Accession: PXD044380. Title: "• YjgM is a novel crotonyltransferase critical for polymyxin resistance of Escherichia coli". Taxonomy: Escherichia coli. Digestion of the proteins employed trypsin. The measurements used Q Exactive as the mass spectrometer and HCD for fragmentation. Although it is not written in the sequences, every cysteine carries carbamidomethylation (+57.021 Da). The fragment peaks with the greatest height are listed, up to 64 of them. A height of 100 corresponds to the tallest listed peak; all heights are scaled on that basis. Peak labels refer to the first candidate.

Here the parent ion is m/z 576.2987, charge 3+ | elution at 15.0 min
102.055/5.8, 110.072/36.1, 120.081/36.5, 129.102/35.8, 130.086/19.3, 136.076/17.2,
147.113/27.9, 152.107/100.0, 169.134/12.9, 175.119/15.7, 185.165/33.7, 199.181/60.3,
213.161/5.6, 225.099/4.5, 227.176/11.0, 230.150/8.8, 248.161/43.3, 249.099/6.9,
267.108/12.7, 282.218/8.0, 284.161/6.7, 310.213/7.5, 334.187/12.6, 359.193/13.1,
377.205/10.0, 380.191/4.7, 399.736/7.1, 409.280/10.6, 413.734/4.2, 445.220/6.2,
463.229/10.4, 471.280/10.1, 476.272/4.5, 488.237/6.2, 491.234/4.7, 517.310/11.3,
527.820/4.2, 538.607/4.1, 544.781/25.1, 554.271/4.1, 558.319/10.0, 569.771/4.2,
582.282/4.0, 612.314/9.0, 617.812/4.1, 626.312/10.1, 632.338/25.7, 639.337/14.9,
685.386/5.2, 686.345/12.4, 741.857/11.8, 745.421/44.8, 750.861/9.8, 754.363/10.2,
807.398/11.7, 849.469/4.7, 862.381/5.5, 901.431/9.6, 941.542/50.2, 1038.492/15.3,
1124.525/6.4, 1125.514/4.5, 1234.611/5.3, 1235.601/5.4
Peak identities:
102.055,immonium E
110.072,immonium H
120.081,immonium F
129.102,y1-H2O
130.086,y1-NH3
136.076,immonium Y
147.113,y1
199.181,a2
227.176,b2
230.150,y2-H2O
248.161,y2
249.099,int(EH-H2O)
267.108,int(EH)
334.187,int(HK[Crotonyl])
359.193,y3-H2O
377.205,y3
380.191,int(IEH)
413.734,b6 2+
445.220,int(EHK[Crotonyl]-H2O)
463.229,int(EHK[Crotonyl])
476.272,y4
538.607,y12 3+
544.781,b8 2+
617.812,y9 2+
626.312,b9 2+
639.337,y5
686.345,y10 2+
741.857,y11-H2O 2+
750.861,y11 2+
754.363,y6
807.398,y12 2+
901.431,y7
1038.492,y8
1234.611,y9
Assignment: IIEHK[Crotonyl]HFDYVETK [very high]
Chemical formula: C81H119N19O23; Calculated mass: 1725.8726 Da; Error: +1.0 ppm; Intensity explained: 55%; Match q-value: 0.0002; Organism: Escherichia coli; Stretches of unproven order: none